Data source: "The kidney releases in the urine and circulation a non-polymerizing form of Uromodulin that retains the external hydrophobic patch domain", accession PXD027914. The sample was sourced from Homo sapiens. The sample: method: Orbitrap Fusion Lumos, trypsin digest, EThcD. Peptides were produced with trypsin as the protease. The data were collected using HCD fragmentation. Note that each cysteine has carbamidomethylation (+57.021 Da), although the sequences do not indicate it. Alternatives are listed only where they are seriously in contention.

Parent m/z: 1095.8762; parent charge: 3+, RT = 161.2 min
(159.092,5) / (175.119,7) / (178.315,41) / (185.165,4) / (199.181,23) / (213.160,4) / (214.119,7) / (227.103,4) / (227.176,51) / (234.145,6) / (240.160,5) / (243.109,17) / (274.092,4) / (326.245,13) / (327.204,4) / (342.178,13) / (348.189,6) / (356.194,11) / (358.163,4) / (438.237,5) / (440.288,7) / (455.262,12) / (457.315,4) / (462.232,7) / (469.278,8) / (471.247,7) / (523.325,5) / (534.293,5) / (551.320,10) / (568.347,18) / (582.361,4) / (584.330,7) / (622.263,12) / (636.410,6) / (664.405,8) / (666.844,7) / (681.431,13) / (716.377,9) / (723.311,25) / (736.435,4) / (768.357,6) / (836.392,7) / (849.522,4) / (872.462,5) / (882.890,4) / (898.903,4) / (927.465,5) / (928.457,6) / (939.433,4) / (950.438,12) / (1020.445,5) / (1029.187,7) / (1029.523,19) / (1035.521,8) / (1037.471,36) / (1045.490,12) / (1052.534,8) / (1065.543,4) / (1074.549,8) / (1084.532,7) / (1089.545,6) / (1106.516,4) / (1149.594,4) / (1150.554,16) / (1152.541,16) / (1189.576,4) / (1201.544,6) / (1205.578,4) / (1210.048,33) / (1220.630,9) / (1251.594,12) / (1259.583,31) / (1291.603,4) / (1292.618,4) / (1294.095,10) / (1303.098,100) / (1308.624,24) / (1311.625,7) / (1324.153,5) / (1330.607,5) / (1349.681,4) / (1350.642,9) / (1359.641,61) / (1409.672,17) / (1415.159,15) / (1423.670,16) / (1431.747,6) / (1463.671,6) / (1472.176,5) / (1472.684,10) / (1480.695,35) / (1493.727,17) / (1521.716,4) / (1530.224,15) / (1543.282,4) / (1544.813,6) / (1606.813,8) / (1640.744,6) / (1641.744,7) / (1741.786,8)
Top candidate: ILVNQLSVDDVNVLTCATGTLSNLTCNNSK plus a sodium ion in place of a proton (+21.982 Da), site not determined [90%]
Peak annotations:
234.15,y2
348.19,y3
462.23,y4
622.26,y5
723.31,y6
836.39,y7
950.44,y8
1037.47,y9
1150.55,y10
1251.59,y11
1308.62,y12
1409.67,y13
1640.74,y15
1741.79,y16
1152.54,y21++
1210.05,y22++
1259.58,y23++
1303.10,y24++
1359.64,y25++
1423.67,y26++
1530.22,y28++
227.18,b2
326.25,b3
440.29,b4
568.35,b5
681.43,b6
1431.75,b13
1020.45,y9-NH3
1291.60,y12-NH3
1463.67,y14-NH3
1201.54,y22-NH3++
1294.10,y24-H2O++
1350.64,y25-H2O++
1415.16,y26-NH3++
1472.18,y27-NH3++
1521.72,y28-NH3++
551.32,b5-NH3
664.41,b6-NH3
849.52,b8-H2O
199.18,a2
185.17,internal LV-CO
213.16,internal LV
214.12,internal VN
243.11,internal NQ
327.20,internal LVN
342.18,internal VNQ
356.19,internal NQL
455.26,internal LVNQ
1472.68,y27-NH3++ M+1
1641.74,y15 M+1